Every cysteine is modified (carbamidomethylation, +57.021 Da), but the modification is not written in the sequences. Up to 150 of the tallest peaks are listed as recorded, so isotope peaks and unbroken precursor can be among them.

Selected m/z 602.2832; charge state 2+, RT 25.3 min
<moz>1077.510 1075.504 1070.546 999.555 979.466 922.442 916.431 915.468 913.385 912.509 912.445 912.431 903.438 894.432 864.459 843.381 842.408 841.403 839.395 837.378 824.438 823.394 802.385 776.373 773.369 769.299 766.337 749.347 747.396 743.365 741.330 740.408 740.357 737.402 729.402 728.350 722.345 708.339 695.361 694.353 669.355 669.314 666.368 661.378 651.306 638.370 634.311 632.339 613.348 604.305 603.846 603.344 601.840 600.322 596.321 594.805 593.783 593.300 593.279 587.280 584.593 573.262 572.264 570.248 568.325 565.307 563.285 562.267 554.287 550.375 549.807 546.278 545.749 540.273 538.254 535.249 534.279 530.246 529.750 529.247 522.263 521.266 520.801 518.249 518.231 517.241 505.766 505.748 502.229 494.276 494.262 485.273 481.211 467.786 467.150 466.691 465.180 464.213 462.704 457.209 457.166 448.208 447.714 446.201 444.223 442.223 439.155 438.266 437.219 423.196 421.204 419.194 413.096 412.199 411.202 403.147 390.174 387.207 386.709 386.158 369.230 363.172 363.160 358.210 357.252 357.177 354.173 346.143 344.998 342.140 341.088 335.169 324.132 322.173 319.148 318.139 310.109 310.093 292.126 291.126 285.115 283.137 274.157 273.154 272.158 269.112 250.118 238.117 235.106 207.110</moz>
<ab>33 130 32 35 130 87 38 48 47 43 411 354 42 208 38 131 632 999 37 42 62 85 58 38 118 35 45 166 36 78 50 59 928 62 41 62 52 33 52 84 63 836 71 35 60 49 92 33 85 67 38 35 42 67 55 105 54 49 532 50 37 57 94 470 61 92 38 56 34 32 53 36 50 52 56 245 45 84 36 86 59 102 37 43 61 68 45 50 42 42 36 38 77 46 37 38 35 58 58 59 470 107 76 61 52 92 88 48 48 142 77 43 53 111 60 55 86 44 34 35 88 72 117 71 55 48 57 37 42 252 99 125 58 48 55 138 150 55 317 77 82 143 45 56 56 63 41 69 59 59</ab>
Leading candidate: GAYATAVIDGHE
Match confidence: 99%
Elemental formula: C52H78N14O19
Monoisotopic mass: 1202.5568 Da
Mass error: -4.1 ppm
Matched intensity: 54%
Cleavages seen: 9 of 11
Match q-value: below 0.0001
Source protein: Arginine biosynthesis bifunctional protein ArgJ (argJ, Q9A3Y4)
Residues: 158-169
Observed mass: 1202.552 Da
Specificity: one end was not made by the enzyme
Assigned peaks: y8 at 841.403 | y7 at 740.357 | y6 at 669.314 | y8 isotope at 842.408 | precursor-H2O(2+) at 593.279 | y4 at 457.166 | y5 at 570.248 | y9 at 912.445 | b3 at 292.126 | y3 at 342.140 | b6 at 535.249 | y9-H2O at 894.432 | internal IDGH at 423.196 | y10 at 1075.504 | y6(2+) at 335.169 | b4 at 363.160 | y8-H2O(2+) at 412.199 | b7 at 634.311 | y4-H2O at 439.155 | y10-H2O(2+) at 529.247 | y8-H2O at 823.394 | y2 at 285.115 | y8(2+) at 421.204 | y9-H2O(2+) at 447.714 | b6-H2O at 517.241 | b5-H2O at 446.201 | y6-H2O at 651.306 | internal AY at 235.106 | y3-H2O at 324.132 | b5 at 464.213 | internal TAV at 272.158 | y10(2+) at 538.254 | precursor-H2O(2+) isotope at 593.783 | y7-H2O at 722.345 | b6-H2O isotope at 518.249 | b8-H2O at 729.402 | y10-H2O(2+) isotope at 529.750 | b8 at 747.396

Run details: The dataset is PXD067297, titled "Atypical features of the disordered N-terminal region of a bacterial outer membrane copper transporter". Organism(s): Caulobacter vibrioides NA1000. The sample: strain: NA1000; medium: PYE. The proteins had been digested by trypsin. The instrument was timsTOF Pro.